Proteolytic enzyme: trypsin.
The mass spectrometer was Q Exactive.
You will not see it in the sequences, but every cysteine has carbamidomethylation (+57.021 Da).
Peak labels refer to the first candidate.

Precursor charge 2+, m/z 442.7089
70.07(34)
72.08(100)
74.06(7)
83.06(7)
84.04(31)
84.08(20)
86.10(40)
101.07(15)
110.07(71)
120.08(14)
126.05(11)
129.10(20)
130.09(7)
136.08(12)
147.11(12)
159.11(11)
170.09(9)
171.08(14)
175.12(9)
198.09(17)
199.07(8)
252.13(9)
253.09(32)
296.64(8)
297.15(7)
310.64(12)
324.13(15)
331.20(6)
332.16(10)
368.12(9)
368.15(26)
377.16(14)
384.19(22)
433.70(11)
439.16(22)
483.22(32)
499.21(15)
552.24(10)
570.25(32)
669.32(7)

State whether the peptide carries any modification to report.
No, none to report.

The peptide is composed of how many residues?
8 residues long.

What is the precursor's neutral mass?
Evaluating 2 × (m/z − 1.00728) gives 883.403 Da.

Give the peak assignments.
72.08 V immonium, 84.04 Q-NH3 immonium, 86.10 L/I immonium, 101.07 a1, 110.07 H immonium, 198.09 b2-H2O, 199.07 b2-NH3, 253.09 int(DH), 297.15 b3-H2O, 310.64 b6-H2O^2, 324.13 int(ADH), 368.12 int(DHD), 368.15 b7-H2O^2, 377.16 b7^2, 384.19 y3, 433.70 p-H2O^2, 439.16 int(ADHD), 483.22 b5-H2O, 499.21 y4, 552.24 y5-H2O, 570.25 y5, 669.32 y6

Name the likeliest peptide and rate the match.
QSVADHDL
Confidence: 99%

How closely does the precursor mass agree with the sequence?
-0.4 ppm, based on a calculated m/z of 442.7091.